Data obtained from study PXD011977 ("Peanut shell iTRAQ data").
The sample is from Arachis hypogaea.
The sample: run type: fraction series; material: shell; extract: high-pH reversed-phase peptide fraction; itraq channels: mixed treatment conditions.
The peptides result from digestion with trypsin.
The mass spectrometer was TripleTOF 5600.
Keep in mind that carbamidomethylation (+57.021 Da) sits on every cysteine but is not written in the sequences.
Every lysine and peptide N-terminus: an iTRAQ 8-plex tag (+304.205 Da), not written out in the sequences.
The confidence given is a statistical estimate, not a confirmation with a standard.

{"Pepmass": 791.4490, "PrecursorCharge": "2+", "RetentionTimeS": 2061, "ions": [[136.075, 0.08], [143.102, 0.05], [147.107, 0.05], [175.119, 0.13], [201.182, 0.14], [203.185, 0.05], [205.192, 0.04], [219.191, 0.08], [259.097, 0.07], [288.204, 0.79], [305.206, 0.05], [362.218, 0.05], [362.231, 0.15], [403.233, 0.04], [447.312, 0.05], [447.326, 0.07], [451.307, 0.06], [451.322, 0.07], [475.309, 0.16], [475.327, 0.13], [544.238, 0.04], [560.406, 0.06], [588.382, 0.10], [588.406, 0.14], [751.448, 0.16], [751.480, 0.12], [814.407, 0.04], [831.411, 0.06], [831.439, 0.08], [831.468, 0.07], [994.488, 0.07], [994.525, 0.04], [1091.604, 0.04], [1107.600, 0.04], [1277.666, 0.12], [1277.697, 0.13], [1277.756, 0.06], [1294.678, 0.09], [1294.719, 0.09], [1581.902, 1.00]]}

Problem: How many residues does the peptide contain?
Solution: Number of residues: 11.

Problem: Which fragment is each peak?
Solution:
y1 175.119
y2 288.204
y3 403.233
y7 831.439
y8 994.488
y9 1107.600
b1 362.231
b2 475.327
b3 588.406
b4 751.480
b9 1294.678
y7-NH3 814.407
b9-NH3 1277.666
a2 447.326
a3 560.406
parent 1581.902
internal-PPFSN[Deamidated] 544.238
imm. Y 136.075

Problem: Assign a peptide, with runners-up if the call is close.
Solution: GLIYPPFSN[Deamidated]IR, firm, 99%

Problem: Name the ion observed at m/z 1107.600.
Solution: The ion y9 gives the peak at m/z 1107.600; it corresponds to the last 9 residues (IYPPFSNIR), charge 1+.

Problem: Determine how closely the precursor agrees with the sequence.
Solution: The mass error is -2.2 ppm, as the calculated m/z is 791.4507.

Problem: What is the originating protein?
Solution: Malic enzyme (Ahy_A07g033263, A0A445C8P8), residues 556 to 566; it is shared, with other genes numbering 6.